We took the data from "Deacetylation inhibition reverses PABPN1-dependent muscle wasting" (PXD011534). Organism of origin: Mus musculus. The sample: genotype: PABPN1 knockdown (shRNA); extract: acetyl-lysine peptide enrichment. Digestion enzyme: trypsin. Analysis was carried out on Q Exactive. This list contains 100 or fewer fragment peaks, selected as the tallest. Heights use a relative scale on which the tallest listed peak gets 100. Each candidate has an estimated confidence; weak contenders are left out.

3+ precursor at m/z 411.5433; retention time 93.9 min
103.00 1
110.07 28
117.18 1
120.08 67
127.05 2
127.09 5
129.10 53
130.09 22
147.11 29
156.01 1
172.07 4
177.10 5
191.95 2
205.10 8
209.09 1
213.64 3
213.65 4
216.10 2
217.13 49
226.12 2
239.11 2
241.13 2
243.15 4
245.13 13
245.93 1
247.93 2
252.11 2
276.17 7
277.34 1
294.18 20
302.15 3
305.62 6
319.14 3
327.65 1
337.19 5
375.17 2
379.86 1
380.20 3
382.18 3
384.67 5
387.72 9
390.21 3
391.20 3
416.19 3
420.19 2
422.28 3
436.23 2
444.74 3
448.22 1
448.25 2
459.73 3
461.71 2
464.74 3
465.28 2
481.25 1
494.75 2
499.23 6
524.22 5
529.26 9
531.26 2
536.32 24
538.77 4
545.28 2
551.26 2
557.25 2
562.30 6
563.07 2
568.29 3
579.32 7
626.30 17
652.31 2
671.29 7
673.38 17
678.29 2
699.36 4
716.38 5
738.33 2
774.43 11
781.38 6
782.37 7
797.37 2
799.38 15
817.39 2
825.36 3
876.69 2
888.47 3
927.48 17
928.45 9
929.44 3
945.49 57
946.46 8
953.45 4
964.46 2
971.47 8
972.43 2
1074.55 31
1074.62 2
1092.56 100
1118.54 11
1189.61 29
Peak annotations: 147.11 = y1 +K; 294.18 = y2 +F; 465.28 = y3 +K[Carbamyl]; 579.32 = y4 +N; 716.38 = y5 +H; 494.75 = y8^2+ +GNT; 568.29 = y9^2+ +F; 245.13 = b2 +PF; 302.15 = b3 +G; 416.19 = b4 +N; 327.65 = b6^2+ +TH; 384.67 = b7^2+ +N; 129.10 = y1-H2O; 130.09 = y1-NH3; 276.17 = y2-H2O; 448.25 = y3-NH3; 562.30 = y4-NH3; 699.36 = y5-NH3; 971.47 = y8-NH3; 1118.54 = y9-NH3; 499.23 = b5-H2O; 319.14 = b6-NH3^2+; 461.71 = b8-NH3^2+; 217.13 = a2; 420.19 = internal FGNT; 110.07 = imm(H); 120.08 = imm(F)
Leading candidate: PFGNTHNK[Carbamyl]FK (strong)
Formula: C56H81N17O15 | Precursor error: -1.4 ppm | Intensity explained: 41% | Bond coverage: 9 of 9 | Protein match: Creatine kinase M-type (Ckm, P07310) | Protein positions: 2-11 | Taxon: Mus musculus | Observed mass: 1231.608 Da | Order taken from the database: none